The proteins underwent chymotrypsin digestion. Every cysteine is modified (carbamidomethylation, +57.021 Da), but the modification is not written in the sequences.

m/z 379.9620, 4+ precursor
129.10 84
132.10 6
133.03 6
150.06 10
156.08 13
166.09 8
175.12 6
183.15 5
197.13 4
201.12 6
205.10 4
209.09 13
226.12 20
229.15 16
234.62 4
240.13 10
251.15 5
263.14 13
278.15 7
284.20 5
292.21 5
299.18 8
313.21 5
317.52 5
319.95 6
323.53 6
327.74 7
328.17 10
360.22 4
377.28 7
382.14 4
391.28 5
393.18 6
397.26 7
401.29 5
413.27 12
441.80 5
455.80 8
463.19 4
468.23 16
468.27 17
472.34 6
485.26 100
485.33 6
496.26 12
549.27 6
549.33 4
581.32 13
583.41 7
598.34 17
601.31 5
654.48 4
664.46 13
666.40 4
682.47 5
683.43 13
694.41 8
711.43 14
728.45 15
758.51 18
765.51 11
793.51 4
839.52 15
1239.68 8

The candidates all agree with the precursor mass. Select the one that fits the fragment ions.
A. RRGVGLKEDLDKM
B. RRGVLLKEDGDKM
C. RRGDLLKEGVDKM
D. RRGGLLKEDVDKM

Selected: C, RRGDLLKEGVDKM. Counting the matched b and y ions gives 6 for A, 6 for B, 11 for C and 5 for D.

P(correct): 99%
Ion assignments: 485.26 b4, 598.34 b5, 468.23 b4-NH3, 839.52 b7, 711.43 b6, 683.43 a6, 581.32 b5-NH3, 150.06 y1, 1239.68 b11, 694.41 b6-NH3, 278.15 y2, 393.18 y3, 549.27 y5, 323.53 b8+++, 313.21 b2, 234.62 b4-NH3++